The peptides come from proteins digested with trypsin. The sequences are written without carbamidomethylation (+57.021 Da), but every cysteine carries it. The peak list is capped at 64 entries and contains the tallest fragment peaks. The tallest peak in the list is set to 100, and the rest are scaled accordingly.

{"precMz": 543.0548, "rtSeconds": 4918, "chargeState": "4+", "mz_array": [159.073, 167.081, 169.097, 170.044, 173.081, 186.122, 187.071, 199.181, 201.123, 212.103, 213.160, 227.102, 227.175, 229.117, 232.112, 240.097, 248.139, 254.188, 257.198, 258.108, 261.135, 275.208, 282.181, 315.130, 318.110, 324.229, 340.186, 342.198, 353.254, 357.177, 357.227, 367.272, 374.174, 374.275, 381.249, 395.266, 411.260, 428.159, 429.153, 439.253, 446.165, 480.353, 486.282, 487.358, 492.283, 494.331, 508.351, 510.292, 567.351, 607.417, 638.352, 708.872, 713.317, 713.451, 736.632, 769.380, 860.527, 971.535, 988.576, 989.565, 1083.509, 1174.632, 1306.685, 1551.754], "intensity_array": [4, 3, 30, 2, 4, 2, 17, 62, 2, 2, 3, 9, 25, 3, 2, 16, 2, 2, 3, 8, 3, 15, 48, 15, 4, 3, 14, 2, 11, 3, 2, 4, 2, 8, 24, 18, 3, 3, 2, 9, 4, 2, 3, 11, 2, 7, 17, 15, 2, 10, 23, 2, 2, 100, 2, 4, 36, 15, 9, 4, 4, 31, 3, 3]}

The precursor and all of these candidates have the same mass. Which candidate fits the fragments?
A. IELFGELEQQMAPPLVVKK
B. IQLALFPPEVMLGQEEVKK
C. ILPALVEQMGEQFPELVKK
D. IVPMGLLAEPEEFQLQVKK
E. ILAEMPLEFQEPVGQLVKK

It's C: ILPALVEQMGEQFPELVKK.

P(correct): 0.99
What each peak is:
- 713.451: y(6)
- 199.181: a(2)
- 282.181: int. LPA
- 860.527: y(7)
- 1174.632: y(10)
- 169.097: int. PA
- 227.175: b(2)
- 381.249: int. PALV
- 638.352: int. PALVEQ
- 395.266: b(4)
- 508.351: b(5)
- 187.071: int. GE
- 240.097: int. EQ-H2O
- 275.208: y(2)
- 510.292: int. PALVE
- 315.130: int. GEQ
- 340.186: int. PEL
- 487.358: y(4)
- 607.417: b(6)
- 439.253: int. PELV
- 227.102: int. PE
- 988.576: y(8)
- 258.108: int. EQ
- 374.275: y(3)
- 318.110: int. MGE
- 367.272: a(4)
- 213.160: int. LV
- 257.198: y(2)-H2O
- 357.177: int. VEQ
- 229.117: int. VE
- 486.282: y(8)-NH3^2+
- 324.229: b(3)
- 357.227: y(6)^2+
- 708.872: y(12)-NH3^2+
- 480.353: a(5)
- 567.351: int. PELVK
- 201.123: int. VE-CO
- 374.174: int. FPE